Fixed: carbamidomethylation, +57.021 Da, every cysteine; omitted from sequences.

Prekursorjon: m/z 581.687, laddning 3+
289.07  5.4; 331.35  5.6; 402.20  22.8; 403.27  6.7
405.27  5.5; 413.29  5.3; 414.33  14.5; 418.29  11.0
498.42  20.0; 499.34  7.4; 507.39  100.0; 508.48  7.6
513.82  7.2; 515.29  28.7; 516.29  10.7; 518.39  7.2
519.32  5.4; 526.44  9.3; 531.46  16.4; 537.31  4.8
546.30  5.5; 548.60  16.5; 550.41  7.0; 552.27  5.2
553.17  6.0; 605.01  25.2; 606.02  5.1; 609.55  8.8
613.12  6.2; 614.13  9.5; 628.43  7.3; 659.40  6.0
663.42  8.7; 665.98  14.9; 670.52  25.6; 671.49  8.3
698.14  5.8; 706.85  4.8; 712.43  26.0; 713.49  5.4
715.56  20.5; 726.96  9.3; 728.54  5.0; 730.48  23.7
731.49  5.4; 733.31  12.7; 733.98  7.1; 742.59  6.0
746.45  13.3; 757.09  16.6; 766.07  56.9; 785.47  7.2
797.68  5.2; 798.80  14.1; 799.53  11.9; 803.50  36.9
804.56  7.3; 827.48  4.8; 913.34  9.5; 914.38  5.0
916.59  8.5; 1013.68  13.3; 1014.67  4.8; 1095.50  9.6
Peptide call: IVTVIGFPLGSQISAIK (very high)
Calculated monoisotopic mass: 1742.0342 Da | Explained intensity: 62% | Bonds covered: 13 of 16 | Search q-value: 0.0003 | From protein: Deoxyribose-phosphate aldolase (deoC, Q600B2) | Residues: 57-73
Peak annotations:
  507.39 y10++
  766.07 y15++
  803.50 y8+
  712.43 b7-H2O+
  730.48 b7+
  402.20 y8++
  715.56 y14++
  498.42 a5+ or y10-H2O++
  757.09 y15-H2O++
  531.46 y5+
  665.98 y13++
  414.33 b8++
  746.45 y7+
  1013.68 y10+
  418.29 y4+
  526.44 b5+
  609.55 y12++
  663.42 b13++
  916.59 y9+
  804.56 y8+ M+1
  785.47 y8-H2O+
  742.59 b15++
  659.40 y6+
  331.35 y3+
  405.27 b8-H2O++
  713.49 b7-H2O+ M+1
  731.49 b7+ M+1
  413.29 b4+
  728.54 y7-H2O+
  827.48 b8+
  1014.67 y10+ M+1

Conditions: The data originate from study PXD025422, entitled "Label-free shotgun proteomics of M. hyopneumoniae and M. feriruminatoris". The study's record names Mesomycoplasma hyopneumoniae 232 and Mycoplasma feriruminatoris. Washed cell pellets lysed in urea or SDS (FASP) buffer, reduced, alkylated, digested with Lys-C then trypsin, C18 desalted; nanoLC C18 120 min gradient on LTQ-Orbitrap Velos Pro, positive DDA top-20 CID. Sample details: strain: 232; material: cells; medium: Hayflick medium without glucose with 0.5% sodium pyruvate; time: 48 h growth. The sample was digested using trypsin. Mass spectrometer: LTQ Orbitrap Velos. Fragmentation method: CID. Fragment m/z values are accurate only to about 0.5.